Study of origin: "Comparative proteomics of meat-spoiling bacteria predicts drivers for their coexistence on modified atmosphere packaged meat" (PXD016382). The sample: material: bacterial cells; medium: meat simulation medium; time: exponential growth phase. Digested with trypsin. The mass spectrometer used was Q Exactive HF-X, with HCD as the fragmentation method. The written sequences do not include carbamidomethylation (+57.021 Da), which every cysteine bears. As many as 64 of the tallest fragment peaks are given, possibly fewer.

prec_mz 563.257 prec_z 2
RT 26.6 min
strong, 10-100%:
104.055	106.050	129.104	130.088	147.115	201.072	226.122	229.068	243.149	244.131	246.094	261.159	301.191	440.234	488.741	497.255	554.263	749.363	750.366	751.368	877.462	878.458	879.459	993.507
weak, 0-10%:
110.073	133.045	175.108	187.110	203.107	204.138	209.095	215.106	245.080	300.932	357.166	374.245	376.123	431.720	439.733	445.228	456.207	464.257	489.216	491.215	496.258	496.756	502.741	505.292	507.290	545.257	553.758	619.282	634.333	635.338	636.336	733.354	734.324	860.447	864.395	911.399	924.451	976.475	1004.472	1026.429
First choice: VDCGETYPGK
Estimated confidence: firm
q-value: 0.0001
Measured neutral mass: 1124.499 Da
Stretches of unproven order: G4-T6
Annotated peaks: 147.12 (y1); 204.14 (y2); 301.19 (y3); 464.26 (y4); 751.37 (y7); 911.40 (y8); 456.21 (y8++); 1026.43 (y9); 215.11 (b2); 129.10 (y1-H2O); 130.09 (y1-NH3); 733.35 (y7-H2O); 187.11 (a2); 133.05 (C(cam) immonium)
Looks chimeric with: MNKDEMLNK/2 at m/z 561.78, with 246.09 (b2); 261.16 (y2); 374.25 (y3); 489.22 (b4); 634.33 (y5); 749.36 (y6); 877.46 (y7)